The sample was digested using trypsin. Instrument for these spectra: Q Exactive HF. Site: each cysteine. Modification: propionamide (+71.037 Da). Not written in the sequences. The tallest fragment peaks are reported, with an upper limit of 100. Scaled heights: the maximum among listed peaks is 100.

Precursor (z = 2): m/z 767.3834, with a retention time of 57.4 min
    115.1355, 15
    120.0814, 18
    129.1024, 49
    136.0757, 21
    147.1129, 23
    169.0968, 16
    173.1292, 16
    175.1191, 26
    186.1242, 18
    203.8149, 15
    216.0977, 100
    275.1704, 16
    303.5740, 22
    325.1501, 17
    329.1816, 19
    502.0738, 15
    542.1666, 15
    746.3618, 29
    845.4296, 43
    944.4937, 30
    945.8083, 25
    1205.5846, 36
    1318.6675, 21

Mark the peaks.
  175.1191 y1 +R
  746.3618 y6
  845.4296 y7 +V
  944.4937 y8 +V
  1205.5846 y10 +SC
  1318.6675 y11 +L
  216.0977 b2 +SQ
  329.1816 b3 +L

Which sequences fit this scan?
SQLSCVVVDDIER (99%)